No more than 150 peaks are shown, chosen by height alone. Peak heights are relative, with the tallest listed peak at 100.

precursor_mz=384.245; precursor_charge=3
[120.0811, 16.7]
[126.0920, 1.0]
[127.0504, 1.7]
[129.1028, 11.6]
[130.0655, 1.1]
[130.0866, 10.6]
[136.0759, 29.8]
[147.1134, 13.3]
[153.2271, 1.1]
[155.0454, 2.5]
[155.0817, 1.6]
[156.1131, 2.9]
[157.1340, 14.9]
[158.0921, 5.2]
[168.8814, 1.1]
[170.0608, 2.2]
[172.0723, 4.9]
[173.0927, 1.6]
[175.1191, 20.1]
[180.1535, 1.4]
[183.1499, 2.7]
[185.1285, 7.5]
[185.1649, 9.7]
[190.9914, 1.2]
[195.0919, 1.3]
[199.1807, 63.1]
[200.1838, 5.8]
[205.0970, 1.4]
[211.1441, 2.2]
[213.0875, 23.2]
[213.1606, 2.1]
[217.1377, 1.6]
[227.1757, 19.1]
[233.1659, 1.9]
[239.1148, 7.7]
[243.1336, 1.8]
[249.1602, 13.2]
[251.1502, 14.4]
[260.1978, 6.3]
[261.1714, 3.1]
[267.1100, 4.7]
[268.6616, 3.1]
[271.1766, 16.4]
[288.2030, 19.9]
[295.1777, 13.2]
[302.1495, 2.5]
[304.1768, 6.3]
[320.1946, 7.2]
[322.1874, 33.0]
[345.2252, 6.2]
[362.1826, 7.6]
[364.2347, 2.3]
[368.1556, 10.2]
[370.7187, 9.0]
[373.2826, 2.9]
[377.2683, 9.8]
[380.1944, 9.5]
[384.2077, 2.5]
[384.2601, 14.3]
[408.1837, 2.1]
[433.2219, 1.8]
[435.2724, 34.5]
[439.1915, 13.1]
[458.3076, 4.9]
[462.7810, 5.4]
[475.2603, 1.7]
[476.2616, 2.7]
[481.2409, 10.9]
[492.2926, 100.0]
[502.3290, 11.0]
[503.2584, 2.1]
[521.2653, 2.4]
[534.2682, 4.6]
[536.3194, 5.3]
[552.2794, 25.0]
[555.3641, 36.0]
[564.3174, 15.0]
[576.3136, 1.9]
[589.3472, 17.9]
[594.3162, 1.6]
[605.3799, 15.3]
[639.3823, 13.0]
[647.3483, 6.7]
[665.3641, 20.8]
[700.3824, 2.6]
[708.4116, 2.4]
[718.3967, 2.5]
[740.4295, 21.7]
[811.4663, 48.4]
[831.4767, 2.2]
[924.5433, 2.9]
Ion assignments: 147.1134 is y1, 260.1978 is y2, 373.2826 is y3, 502.3290 is y4, 639.3823 is y5, 320.1946 is y5++, 740.4295 is y6, 370.7187 is y6++, 811.4663 is y7, 924.5433 is y8, 462.7810 is y8++, 227.1757 is b2, 129.1028 is y1-H2O, 130.0866 is y1-NH3, 199.1807 is a2, 362.1826 is internal HEL-H2O, 368.1556 is internal THE, 380.1944 is internal HEL, 439.1915 is internal ATHE, 481.2409 is internal THEL, 200.1838 is a2 M+1
Likeliest peptide: LLLATHELLK - confident
Mods: none
Molecular formula: C54H95N13O14
Theoretical neutral mass: 1149.7121 Da
Bond coverage: 8 of 9
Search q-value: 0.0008
Measured neutral mass: 1149.713 Da
Order not fixed by the main ion series: none

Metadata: The study covers Spodoptera frugiperda and Trichoplusia ni. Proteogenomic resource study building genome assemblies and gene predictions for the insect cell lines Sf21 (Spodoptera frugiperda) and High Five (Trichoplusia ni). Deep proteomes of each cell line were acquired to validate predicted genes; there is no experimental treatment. The digest was prepared with trypsin. Where isotope peaks gave a fragment's charge, it was converted to its singly charged m/z.